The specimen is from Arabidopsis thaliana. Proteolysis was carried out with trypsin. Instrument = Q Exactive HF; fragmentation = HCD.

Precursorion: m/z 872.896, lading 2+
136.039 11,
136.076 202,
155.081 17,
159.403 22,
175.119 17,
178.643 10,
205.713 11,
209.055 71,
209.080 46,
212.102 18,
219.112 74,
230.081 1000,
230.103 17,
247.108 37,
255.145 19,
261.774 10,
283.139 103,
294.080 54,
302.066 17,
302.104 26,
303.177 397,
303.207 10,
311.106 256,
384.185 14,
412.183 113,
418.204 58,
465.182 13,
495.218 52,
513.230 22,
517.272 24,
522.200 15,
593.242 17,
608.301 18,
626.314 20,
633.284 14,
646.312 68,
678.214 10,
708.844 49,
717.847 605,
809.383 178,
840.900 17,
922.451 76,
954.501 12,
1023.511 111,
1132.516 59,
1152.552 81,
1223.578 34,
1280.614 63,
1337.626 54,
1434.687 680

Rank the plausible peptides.
YM[Oxidation]PGGAETIYEVDQR
ID confidence: 99%
Close rivals: n/a

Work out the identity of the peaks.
{"136.08": "imm Y", "155.08": "int(PG)", "175.12": "y_1", "212.10": "int(PGG)", "247.11": "b_2-CH4SO", "283.14": "int(PGGA)", "303.18": "y_2", "311.11": "b_2", "412.18": "int(PGGAE)", "418.20": "y_3", "465.18": "b_4", "513.23": "int(PGGAET)", "517.27": "y_4", "522.20": "b_5", "593.24": "b_6", "646.31": "y_5", "708.84": "y_13-H2O++", "717.85": "y_13++", "809.38": "y_6", "840.90": "p-CH4SO++", "922.45": "y_7", "1023.51": "y_8", "1152.55": "y_9", "1223.58": "y_10", "1280.61": "y_11", "1337.63": "y_12", "1434.69": "y_13"}